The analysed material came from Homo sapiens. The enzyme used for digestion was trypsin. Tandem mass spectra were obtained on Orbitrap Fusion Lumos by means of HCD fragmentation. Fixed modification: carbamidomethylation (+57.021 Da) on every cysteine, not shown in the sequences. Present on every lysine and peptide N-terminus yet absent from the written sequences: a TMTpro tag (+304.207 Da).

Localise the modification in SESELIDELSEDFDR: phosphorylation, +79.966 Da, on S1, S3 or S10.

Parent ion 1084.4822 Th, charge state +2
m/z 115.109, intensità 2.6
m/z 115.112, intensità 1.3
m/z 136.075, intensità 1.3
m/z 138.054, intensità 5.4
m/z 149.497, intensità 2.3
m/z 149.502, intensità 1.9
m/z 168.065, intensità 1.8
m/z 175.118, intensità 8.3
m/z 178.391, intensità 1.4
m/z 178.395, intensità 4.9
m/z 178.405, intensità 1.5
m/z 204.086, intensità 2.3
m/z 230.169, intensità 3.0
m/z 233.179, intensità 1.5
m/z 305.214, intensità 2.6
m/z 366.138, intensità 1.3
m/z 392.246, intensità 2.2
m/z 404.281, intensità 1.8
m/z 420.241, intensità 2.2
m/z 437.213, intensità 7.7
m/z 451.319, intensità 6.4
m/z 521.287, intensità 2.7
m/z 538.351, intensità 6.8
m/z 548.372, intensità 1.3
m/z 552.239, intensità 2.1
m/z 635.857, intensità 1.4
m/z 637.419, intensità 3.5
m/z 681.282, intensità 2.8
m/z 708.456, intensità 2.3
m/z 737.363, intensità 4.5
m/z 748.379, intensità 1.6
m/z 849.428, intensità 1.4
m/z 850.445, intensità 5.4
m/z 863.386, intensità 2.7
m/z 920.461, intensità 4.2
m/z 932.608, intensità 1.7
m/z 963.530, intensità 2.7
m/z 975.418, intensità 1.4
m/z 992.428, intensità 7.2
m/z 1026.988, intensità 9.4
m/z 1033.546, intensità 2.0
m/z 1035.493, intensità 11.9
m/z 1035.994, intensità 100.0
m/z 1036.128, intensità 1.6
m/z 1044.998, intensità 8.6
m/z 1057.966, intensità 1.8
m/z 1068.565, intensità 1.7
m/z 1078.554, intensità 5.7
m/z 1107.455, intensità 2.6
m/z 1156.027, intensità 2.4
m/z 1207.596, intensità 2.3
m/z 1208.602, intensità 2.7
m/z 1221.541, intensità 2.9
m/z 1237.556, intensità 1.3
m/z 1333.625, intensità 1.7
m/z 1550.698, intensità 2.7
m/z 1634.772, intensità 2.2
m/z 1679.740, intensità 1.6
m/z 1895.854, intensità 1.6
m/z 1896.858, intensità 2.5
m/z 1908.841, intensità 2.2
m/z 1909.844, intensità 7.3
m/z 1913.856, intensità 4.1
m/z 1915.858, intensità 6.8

b4+ at 737.363, b5+ at 850.445 and b7+ at 1078.554 can be matched with the modification on S10, but not with it on S3. What is seen for b4+ at 737.363, b5+ at 850.445 and b7+ at 1078.554 fits S10 and does not fit S1. S10 bears the modification, and the peptide is SESELIDELS(ph)EDFDR.

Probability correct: 99%
Labelled peaks: y1+ at 175.118, whole tag at 305.214, b1+ at 392.246, y3+ at 437.213, b2+ at 521.287, y4+ at 552.239, y5+ at 681.282, b4+ at 737.363, b5+ at 850.445, y7-H3PO4+ at 863.386, b6+ at 963.530, y8-H3PO4+ at 992.428, precursor-H3PO4++ at 1035.493, b7+ at 1078.554, y9-H3PO4+ at 1107.455, b8+ at 1207.596, b8+ isotope at 1208.602, y11-H3PO4+ at 1333.625, b14-H3PO4+ at 1895.854, b14-H3PO4+ isotope at 1896.858